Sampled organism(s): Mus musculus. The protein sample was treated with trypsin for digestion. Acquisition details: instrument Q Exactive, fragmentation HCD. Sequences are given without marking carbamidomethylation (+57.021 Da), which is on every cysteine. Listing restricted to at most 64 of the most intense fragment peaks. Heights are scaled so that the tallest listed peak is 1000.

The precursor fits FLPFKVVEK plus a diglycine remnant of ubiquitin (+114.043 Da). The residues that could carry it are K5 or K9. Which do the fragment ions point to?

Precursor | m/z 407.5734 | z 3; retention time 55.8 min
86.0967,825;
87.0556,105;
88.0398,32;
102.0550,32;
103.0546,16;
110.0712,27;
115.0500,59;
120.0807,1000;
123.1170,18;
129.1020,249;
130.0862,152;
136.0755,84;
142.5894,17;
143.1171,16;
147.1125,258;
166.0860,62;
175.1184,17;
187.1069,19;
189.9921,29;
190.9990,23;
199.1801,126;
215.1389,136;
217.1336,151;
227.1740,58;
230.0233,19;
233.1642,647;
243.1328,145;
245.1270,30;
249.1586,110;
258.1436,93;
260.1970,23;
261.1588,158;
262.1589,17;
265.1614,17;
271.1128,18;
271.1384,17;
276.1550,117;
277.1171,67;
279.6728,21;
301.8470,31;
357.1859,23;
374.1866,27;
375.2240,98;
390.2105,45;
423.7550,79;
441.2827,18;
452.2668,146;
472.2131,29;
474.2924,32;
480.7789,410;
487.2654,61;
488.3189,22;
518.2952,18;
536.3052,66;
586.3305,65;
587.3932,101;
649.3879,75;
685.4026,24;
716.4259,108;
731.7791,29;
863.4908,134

The site is K5: FLPFK(+114.04)VVEK. Supporting ion data: y_1 at 147.1125, y_2 at 276.1550 and y_3 at 375.2240. Fit: K5, not K9.

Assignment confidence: firm, 99%
Interpreted peaks: y_1 +K = 147.1125 | y_2 +E = 276.1550 | y_3 +V = 375.2240 | y_4 +V = 474.2924 | y_5 +K(+114.04) = 716.4259 | y_6 +F = 863.4908 | y_7 2+ +P = 480.7789 | b_2 +FL = 261.1588 | y_1-H2O = 129.1020 | y_1-NH3 = 130.0862 | y_2-H2O = 258.1436 | b_4-H2O = 487.2654 | a_2 = 233.1642 | int. PF-CO = 217.1336 | int. PF = 245.1270 | int. FK(+114.04) = 390.2105 | int. K(+114.04)VV = 441.2827 | int. PFK(+114.04)V = 586.3305 | int. PFK(+114.04)VV = 685.4026 | imm(L/I) = 86.0967 | imm(E) = 102.0550 | imm(F) = 120.0807